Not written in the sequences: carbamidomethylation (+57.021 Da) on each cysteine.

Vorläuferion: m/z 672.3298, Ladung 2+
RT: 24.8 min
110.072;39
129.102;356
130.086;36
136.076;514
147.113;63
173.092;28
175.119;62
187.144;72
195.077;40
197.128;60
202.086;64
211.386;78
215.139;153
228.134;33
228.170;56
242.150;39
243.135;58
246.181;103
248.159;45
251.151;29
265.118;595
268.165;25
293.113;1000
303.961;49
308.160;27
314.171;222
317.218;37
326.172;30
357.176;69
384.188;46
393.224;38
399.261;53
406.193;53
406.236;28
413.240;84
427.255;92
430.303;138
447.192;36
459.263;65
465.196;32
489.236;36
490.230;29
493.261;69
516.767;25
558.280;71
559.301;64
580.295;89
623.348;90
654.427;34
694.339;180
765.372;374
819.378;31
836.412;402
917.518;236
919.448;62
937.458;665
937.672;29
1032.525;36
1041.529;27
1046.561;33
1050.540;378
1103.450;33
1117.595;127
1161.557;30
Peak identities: y1-H2O = 129.102, y1-NH3 = 130.086, imm. Y = 136.076, y1 = 147.113, internal TA = 173.092, internal IT-CO = 187.144, internal IT-H2O = 197.128, internal IT = 215.139, internal EI = 243.135, y2 = 248.159, a2 = 265.118, b2 = 293.113, b3 = 406.193, b4-H2O = 489.236, y5 = 493.261, y11-H2O^2 = 516.767, y6 = 580.295, y7 = 694.339, y8 = 765.372, y9-NH3 = 819.378, y9 = 836.412, y10-H2O = 919.448, y10 = 937.458, y11-H2O = 1032.525, y11 = 1050.540
Candidate: YEITAANSSGTTK as its M+1 isotope
Conf.: good
Share of listed intensity explained: 69%
Precursor neutral mass: 1342.645 Da (M+1 peak)
Stretches of unproven order: Y1-E2, S9-T11
Another precursor seems to contribute: VKAEPAKIDAFR, charge 2, m/z 672.89; its peaks: y1 = 175.119, b2 = 228.170, y3 = 393.224, y8 = 917.518, y9 = 1046.561, y10 = 1117.595

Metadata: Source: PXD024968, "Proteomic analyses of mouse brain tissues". Sample organism: Mus musculus. enzyme=trypsin. Setup: Q Exactive HF, HCD.